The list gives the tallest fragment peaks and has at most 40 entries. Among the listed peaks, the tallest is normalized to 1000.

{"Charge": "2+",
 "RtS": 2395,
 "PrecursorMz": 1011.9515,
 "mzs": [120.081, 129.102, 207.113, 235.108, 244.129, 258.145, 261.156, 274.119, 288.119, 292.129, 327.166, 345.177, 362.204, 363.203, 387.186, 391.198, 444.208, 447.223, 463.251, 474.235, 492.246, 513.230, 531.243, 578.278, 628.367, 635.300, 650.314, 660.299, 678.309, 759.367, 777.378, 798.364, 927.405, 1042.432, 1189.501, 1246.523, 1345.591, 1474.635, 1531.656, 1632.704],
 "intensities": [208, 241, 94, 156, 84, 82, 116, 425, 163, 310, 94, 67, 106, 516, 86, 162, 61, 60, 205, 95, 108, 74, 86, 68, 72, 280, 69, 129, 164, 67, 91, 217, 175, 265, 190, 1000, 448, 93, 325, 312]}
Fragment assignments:
* 261.156 = y2+ +NK
* 362.204 = y3+ +T
* 463.251 = y4+ +T
* 578.278 = y5+ +D
* 635.300 = y6+ +G
* 798.364 = y7+ +Y
* 927.405 = y8+ +E
* 1042.432 = y9+ +D
* 1189.501 = y10+ +F
* 1246.523 = y11+ +G
* 1345.591 = y12+ +V
* 1474.635 = y13+ +E
* 1531.656 = y14+ +G
* 1632.704 = y15+ +T
* 235.108 = b2+ +FS
* 292.129 = b3+ +G
* 391.198 = b4+ +V
* 492.246 = b5+ +T
* 678.309 = b7+ +GE
* 777.378 = b8+ +V
* 129.102 = y1-H2O+
* 244.129 = y2-NH3+
* 345.177 = y3-NH3+
* 274.119 = b3-H2O+
* 474.235 = b5-H2O+
* 660.299 = b7-H2O+
* 759.367 = b8-H2O+
* 207.113 = a2+
* 363.203 = a4+
* 650.314 = a7+
* 258.145 = internal-GVT
* 288.119 = internal-TGE
* 387.186 = internal-VTGE
* 120.081 = immonium F
Likeliest peptide: FSGVTGEVGFDEYGDTTNK
Conf.: 0.99
PTMs: none
Error: +1.5 ppm
Intensity explained: 94%
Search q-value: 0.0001
From protein: Branched-chain amino acid ABC transporter substrate-binding protein (C0Q91_25565, A0A2A2UM29)
Taxon: Streptomyces albidoflavus
Residues whose order the peaks leave open: F1-S2, N18-K19

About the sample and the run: The digest was prepared with trypsin. Setup: Orbitrap Exploris 480, HCD.